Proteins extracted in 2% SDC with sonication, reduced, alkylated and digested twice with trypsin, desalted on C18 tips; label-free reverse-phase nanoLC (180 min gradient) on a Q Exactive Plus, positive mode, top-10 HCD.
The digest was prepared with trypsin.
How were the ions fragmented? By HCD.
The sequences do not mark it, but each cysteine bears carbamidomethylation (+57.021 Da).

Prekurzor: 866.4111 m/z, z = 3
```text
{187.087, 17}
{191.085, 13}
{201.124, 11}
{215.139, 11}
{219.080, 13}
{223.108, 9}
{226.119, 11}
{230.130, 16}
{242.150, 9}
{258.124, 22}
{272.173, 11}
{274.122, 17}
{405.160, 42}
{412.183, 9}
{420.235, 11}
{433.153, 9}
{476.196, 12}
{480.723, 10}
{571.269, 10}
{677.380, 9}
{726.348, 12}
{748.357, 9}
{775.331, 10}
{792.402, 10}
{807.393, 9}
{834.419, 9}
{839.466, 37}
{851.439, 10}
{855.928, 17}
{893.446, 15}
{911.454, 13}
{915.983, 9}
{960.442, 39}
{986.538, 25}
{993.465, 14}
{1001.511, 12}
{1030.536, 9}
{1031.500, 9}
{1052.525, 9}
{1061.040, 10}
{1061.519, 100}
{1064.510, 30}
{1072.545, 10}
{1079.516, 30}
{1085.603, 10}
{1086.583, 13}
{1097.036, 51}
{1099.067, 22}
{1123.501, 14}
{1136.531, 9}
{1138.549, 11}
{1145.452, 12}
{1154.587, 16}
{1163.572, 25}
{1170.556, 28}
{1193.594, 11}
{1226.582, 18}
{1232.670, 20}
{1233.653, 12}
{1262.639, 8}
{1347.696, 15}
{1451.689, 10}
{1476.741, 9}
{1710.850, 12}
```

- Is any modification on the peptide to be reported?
  Yes, the peptide is modified: oxidation on M3 and deamidation on N12.

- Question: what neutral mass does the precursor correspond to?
  The calculation (m/z − 1.00728) × 3 returns 2596.211 Da.

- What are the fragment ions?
  272.173 y2
839.466 y7
420.235 y7++
986.538 y8
1085.603 y9
1232.670 y10
1347.696 y11
1476.741 y12
1710.850 y14
855.928 y14++
1061.519 y18++
1097.036 y19++
1170.556 y20++
258.124 b2
405.160 b3
476.196 b4
911.454 y15-NH3++
1138.549 y20-CH4SO++
230.130 a2
191.085 int M[Oxidation]A-CO
219.080 int M[Oxidation]A
226.119 int QP
412.183 int PADQ

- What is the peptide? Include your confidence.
  AWM[Oxidation]APADQPHEN[Deamidated]FVFPEEVLPR [probable]

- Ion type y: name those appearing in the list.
  y2, y7, y8, y9, y10, y11, y12, y14, y18, y19 and y20.

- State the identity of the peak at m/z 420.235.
  The ion observed at m/z 420.235 is y7++. It represents the last 7 residues (PEEVLPR), charge 2+.